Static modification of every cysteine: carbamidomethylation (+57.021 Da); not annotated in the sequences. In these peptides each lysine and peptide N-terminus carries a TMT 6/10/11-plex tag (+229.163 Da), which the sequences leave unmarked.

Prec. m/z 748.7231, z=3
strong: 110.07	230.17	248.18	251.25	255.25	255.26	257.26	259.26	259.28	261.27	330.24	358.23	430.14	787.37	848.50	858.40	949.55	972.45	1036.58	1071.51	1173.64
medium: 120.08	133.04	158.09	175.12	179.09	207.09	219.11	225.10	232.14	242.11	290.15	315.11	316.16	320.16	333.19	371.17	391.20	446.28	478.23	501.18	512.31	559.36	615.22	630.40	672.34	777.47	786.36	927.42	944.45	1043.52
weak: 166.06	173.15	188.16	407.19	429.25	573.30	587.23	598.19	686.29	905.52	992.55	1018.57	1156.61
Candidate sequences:
* QPGCDANVHSTAFALITGR 99%
Mods: only the fixed ones; Chemical formula: C93[13C]4H155N28[15N]O30S; Calculated monoisotopic mass: 2243.1320 Da; Matched intensity: 73%; Cleavages seen: 17 of 18; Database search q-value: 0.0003; Protein match: Lipase domain-containing protein (MGAL_10B014635, A0A8B6HBJ5)
Ion assignments:
175.12	y1
232.14	y2
333.19	y3
446.28	y4
559.36	y5
630.40	y6
777.47	y7
848.50	y8
949.55	y9
1036.58	y10
1173.64	y11
358.23	b1
512.31	b3
672.34	b4
787.37	b5
858.40	b6
972.45	b7
1071.51	b8
158.09	y1-NH3
316.16	y3-NH3
429.25	y4-NH3
1018.57	y10-H2O
1156.61	y11-NH3
330.24	a1
944.45	a7
1043.52	a8
207.09	internal HS-H2O
219.11	internal AF
225.10	internal HS
290.15	internal AFA
315.11	internal PGC
320.16	internal TAF
391.20	internal TAFA
407.19	internal STAF
430.14	internal PGCD
501.18	internal PGCDA
615.22	internal PGCDAN
110.07	imm. H
120.08	imm. F
133.04	imm. C(cam)
230.17	intact tag

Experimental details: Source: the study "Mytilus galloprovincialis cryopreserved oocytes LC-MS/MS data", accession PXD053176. Species sampled: Mytilus galloprovincialis. The sample: material: oocytes; multiplexed conditions: seawater control, DMSO 1.5 M, ethylene glycol 1.5 M, each cryoprotectant with flash freezing or monitored slow freezing; fraction: 8. The enzyme used for digestion was trypsin. Acquisition was done on LTQ Orbitrap Elite.